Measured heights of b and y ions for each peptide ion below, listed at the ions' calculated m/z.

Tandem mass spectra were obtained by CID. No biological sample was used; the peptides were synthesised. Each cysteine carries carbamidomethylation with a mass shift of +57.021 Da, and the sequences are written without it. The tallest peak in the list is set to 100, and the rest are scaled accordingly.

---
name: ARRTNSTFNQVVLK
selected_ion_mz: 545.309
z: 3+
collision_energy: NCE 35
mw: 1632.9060
mz: [180.14, 192.63, 228.15, 243.15, 260.20, 300.17, 343.69, 359.27, 384.25, 394.21, 424.26, 458.33, 467.75, 474.78, 485.29, 518.30, 524.77, 575.32, 586.39, 588.80, 599.34, 638.33, 686.37, 687.87, 700.44, 744.41, 787.42, 847.50, 934.49, 948.55, 1035.58, 1048.53, 1149.63, 1176.59, 1250.67, 1275.66, 1374.72, 1406.78]
intensity: [1, 1, 1, 3, 14, 3, 2, 8, 1, 5, 1, 5, 11, 2, 1, 7, 23, 3, 3, 66, 2, 70, 2, 94, 5, 100, 1, 4, 1, 1, 1, 1, 1, 1, 1, 1, 1, 1]
assignment: ["y3 2+", "b3 2+", "b2", "b4 2+", "y2", "b5 2+", "b6 2+", "y3", "b3", "b7 2+", "y7 2+", "y4", "b8 2+", "y8 2+", "b4", "y9 2+", "b9 2+", "y10 2+", "y5", "b10 2+", "b5", "b11 2+", "b6", "b12 2+", "y6", "b13 2+", "b7", "y7", "b8", "y8", "y9", "b9", "y10", "b10", "y11", "b11", "b12", "y12"]

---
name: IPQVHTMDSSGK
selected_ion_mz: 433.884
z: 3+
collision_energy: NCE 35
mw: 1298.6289
mz: [146.09, 147.11, 204.13, 211.14, 247.12, 288.17, 291.17, 338.69, 363.16, 378.20, 404.21, 438.27, 461.73, 481.22, 493.23, 505.24, 545.25, 548.76, 575.33, 577.27, 593.78, 624.27, 676.38, 725.31, 807.42, 862.37, 922.45, 961.44]
intensity: [1, 2, 6, 2, 1, 2, 1, 3, 4, 4, 3, 1, 3, 2, 4, 1, 14, 2, 2, 3, 100, 1, 1, 2, 1, 1, 1, 1]
assignment: ["y3 2+", "y1", "y2", "b2", "y5 2+", "b5 2+", "y3", "b6 2+", "y7 2+", "y4", "b7 2+", "b4", "b8 2+", "y9 2+", "y5", "b9 2+", "y10 2+", "b10 2+", "b5", "b11 2+", "y11 2+", "y6", "b6", "y7", "b7", "y8", "b8", "y9"]

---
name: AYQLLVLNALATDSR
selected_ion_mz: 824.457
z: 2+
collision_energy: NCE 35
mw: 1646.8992
mz: [235.11, 262.15, 363.17, 367.20, 377.18, 424.22, 476.25, 478.23, 480.76, 549.26, 586.84, 589.33, 643.38, 662.35, 688.40, 707.41, 733.38, 801.49, 847.43, 915.53, 960.51, 986.57, 1059.58, 1099.65, 1170.69, 1172.66, 1271.74, 1285.75, 1386.76, 1413.81, 1473.79]
intensity: [1, 18, 6, 1, 12, 1, 9, 39, 1, 92, 1, 24, 3, 31, 46, 4, 19, 43, 58, 10, 52, 49, 37, 100, 49, 12, 18, 5, 5, 1, 3]
assignment: ["b2", "y2", "b3", "y7 2+", "y3", "y8 2+", "b4", "y4", "y9 2+", "y5", "y11 2+", "b5", "y12 2+", "y6", "b6", "y13 2+", "y7", "b7", "y8", "b8", "y9", "b9", "y10", "b10", "b11", "y11", "b12", "y12", "b13", "y13", "b14"]

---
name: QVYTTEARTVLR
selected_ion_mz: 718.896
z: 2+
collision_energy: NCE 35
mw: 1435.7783
mz: [228.13, 288.20, 358.23, 387.27, 391.20, 473.28, 475.24, 488.32, 492.25, 523.80, 575.30, 593.29, 605.33, 631.84, 644.42, 722.34, 793.37, 844.50, 945.55, 949.47, 1046.60, 1050.52, 1149.59, 1209.66, 1262.67, 1308.73]
intensity: [5, 13, 24, 20, 14, 17, 21, 31, 14, 5, 7, 10, 50, 18, 100, 3, 1, 6, 9, 8, 8, 7, 19, 9, 69, 5]
assignment: ["b2", "y2", "y6 2+", "y3", "b3", "y8 2+", "b8 2+", "y4", "b4", "y9 2+", "b10 2+", "b5", "y10 2+", "b11 2+", "y5", "b6", "b7", "y7", "y8", "b8", "y9", "b9", "b10", "y10", "b11", "y11"]

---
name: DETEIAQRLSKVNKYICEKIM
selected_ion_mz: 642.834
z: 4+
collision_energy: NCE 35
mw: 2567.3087
mz: [196.12, 245.08, 263.14, 340.66, 346.12, 362.19, 391.24, 397.20, 400.20, 424.56, 433.23, 472.23, 475.17, 475.92, 478.73, 520.28, 528.77, 538.29, 542.63, 542.78, 572.29, 588.25, 592.65, 594.66, 630.34, 636.33, 637.35, 649.34, 659.29, 661.03, 680.31, 683.69, 685.87, 698.72, 713.38, 726.70, 741.74, 742.89, 756.90, 769.40, 787.35, 793.39, 807.09, 813.44, 818.43, 943.45, 955.52, 956.46, 991.04, 1025.03, 1047.58, 1056.53, 1084.55, 1089.55, 1112.10, 1143.56, 1153.59, 1162.63, 1198.60, 1227.15, 1271.66, 1297.66, 1370.73]
intensity: [1, 23, 9, 2, 7, 1, 5, 5, 2, 1, 1, 6, 9, 5, 4, 5, 3, 1, 8, 8, 8, 16, 9, 21, 17, 2, 1, 16, 2, 22, 21, 5, 15, 77, 16, 41, 78, 56, 25, 54, 6, 15, 100, 62, 6, 3, 1, 9, 2, 1, 3, 2, 2, 8, 1, 3, 1, 1, 2, 1, 1, 1, 1]
assignment: ["y3 2+", "b2", "y2", "y5 2+", "b3", "y8 3+", "y3", "y6 2+", "y9 3+", "b11 3+", "y10 3+", "b8 2+", "b4", "y11 3+", "y7 2+", "y4", "b9 2+", "b14 3+", "y13 3+", "y8 2+", "b10 2+", "b5", "b15 3+", "y14 3+", "b16 3+", "b11 2+", "y15 3+", "y10 2+", "b6", "y16 3+", "y5", "b17 3+", "b12 2+", "y17 3+", "y11 2+", "b18 3+", "y18 3+", "b13 2+", "y12 2+", "b19 3+", "b7", "y6", "b20 3+", "y13 2+", "y20 3+", "b8", "y15 2+", "y7", "y16 2+", "b17 2+", "y17 2+", "b9", "y8", "b18 2+", "y18 2+", "b10", "b19 2+", "y19 2+", "y9", "y20 2+", "b11", "y10", "b12"]

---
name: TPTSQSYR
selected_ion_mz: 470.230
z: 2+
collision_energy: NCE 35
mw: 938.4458
mz: [175.12, 199.11, 277.14, 300.16, 320.66, 338.18, 371.18, 387.19, 419.71, 425.21, 515.25, 553.27, 602.28, 640.30, 741.35, 765.34, 838.41]
intensity: [3, 20, 3, 4, 2, 5, 17, 3, 100, 18, 3, 23, 1, 34, 50, 1, 3]
assignment: ["y1", "b2", "y4 2+", "b3", "y5 2+", "y2", "y6 2+", "b4", "y7 2+", "y3", "b5", "y4", "b6", "y5", "y6", "b7", "y7"]